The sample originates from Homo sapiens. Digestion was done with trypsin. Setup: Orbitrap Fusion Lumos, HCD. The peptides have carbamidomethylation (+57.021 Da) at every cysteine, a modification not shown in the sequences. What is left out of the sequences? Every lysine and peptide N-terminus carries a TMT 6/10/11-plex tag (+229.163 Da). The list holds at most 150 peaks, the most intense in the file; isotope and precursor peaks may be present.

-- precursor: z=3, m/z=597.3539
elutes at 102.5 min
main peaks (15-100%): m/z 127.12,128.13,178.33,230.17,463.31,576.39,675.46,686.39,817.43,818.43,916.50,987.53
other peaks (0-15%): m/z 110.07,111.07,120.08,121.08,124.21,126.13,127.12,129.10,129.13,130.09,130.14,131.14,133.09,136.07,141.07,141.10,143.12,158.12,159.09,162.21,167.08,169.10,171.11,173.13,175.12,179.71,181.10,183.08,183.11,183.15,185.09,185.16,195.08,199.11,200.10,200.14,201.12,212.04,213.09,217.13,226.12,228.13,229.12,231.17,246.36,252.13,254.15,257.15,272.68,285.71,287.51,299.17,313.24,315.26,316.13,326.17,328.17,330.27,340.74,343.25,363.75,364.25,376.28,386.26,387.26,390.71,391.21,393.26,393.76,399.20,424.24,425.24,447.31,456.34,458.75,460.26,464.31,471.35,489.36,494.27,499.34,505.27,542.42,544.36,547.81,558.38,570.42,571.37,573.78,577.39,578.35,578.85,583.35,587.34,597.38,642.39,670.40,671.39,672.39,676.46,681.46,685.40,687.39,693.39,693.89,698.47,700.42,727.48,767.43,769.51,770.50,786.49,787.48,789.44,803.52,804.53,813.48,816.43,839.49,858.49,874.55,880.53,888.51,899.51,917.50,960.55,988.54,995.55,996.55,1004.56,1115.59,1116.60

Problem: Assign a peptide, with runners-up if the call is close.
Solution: LIDDMVAQVLKS (confidence 0.99)

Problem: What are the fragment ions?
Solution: 126.13 tag reporter, 127.12 tag reporter, 128.13 tag reporter, 129.13 tag reporter, 130.14 tag reporter, 131.14 tag reporter, 143.12 internal-VA-CO, 171.11 internal-VA, 200.10 internal-AQ, 200.14 internal-QV-CO, 201.12 internal-ID-CO, 228.13 internal-QV, 229.12 internal-ID, 230.17 intact tag, 231.17 intact tag iso1, 299.17 internal-VAQ, 315.26 a1, 343.25 b1, 393.26 y5-H2O²⁺, 456.34 b2, 463.31 y2, 464.31 y2 iso1, 471.35 internal-LK, 558.38 y3-H2O, 570.42 internal-VLK, 571.37 b3, 576.39 y3, 577.39 y3 iso1, 675.46 y4, 676.46 y4 iso1, 686.39 b4, 687.39 b4 iso1, 698.47 internal-QVLK, 786.49 y5-NH3, 789.44 a5, 803.52 y5, 804.53 y5 iso1, 817.43 b5, 818.43 b5 iso1, 874.55 y6, 888.51 a6, 916.50 b6, 917.50 b6 iso1, 987.53 b7, 988.54 b7 iso1, 1115.59 b8, 1116.60 b8 iso1